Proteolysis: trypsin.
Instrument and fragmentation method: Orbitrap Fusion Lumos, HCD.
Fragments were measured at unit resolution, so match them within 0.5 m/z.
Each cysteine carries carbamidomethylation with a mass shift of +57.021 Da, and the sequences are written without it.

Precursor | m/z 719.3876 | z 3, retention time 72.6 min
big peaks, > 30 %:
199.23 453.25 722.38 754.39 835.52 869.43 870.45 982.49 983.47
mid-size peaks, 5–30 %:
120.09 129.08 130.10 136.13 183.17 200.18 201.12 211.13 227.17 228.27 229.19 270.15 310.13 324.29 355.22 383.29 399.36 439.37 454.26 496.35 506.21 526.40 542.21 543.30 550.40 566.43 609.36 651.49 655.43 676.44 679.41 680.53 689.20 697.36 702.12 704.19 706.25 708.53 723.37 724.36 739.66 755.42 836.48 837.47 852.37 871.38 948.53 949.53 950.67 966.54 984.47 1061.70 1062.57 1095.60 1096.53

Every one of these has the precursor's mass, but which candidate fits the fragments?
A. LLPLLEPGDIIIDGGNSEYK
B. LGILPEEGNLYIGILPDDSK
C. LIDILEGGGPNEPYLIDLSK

Final answer: A, LLPLLEPGDIIIDGGNSEYK. The number of matched b and y ions is 15 for A, 0 for B and 5 for C.

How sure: 99%
Ions assigned:
immonium Y	136.13
a2	199.23
b2	227.17
y2	310.13
b3	324.29
y3	439.37
y4	526.40
b5	550.40
a6	651.49
b6 or y6-H2O	679.41
y6	697.36
b13 2+	702.12
y14 2+	739.66
y7	754.39
y7 isotope	755.42
y8-NH3	852.37
y8	869.43
y8 isotope	870.45
b9	948.53
y9	982.49
y9 isotope	983.47
b10	1061.70
y10	1095.60
y10 isotope	1096.53